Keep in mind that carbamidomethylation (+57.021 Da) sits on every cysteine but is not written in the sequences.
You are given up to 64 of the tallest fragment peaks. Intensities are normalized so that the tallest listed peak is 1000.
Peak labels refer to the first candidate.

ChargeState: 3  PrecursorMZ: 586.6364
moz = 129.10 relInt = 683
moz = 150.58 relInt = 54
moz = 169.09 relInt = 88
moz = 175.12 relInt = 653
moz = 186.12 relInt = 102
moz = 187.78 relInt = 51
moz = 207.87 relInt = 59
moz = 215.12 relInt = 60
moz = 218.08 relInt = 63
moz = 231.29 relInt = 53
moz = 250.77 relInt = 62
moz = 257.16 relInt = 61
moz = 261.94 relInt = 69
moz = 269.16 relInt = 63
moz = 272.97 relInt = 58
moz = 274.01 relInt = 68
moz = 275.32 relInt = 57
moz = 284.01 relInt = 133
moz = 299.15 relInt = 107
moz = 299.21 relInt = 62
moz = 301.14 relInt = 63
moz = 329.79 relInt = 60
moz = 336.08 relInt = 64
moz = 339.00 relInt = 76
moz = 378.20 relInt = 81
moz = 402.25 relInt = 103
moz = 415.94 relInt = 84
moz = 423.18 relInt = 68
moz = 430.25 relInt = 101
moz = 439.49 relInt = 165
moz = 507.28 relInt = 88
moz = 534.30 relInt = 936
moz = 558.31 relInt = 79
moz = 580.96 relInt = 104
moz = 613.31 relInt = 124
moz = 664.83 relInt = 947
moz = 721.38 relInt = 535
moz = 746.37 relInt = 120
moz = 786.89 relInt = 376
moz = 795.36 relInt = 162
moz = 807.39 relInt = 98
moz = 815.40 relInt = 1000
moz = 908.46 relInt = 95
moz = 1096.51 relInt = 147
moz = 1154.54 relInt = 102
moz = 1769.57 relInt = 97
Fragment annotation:
175.12,y1
534.30,y5
746.37,y7
664.83,y13++
721.38,y14++
786.89,y15++
815.40,y16++
186.12,b2
430.25,b4
558.31,b6
169.09,b2-NH3
299.15,b3-H2O
402.25,a4
580.96,prec-NH3+++
Putative peptide: KGMLGASPNRPDSSGKR
Estimated confidence: secure
Modified residues: none
Molecular formula: C71H124N26O24S
Error: -7.3 ppm
Intensity explained: 62%
Backbone bonds with an ion: 8 of 16
Order not shown by the fragments: G5-A6, S7-R10, P11-D12, S13-K16

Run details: Sample from Homo sapiens. Digest: trypsin. The data were collected using HCD fragmentation.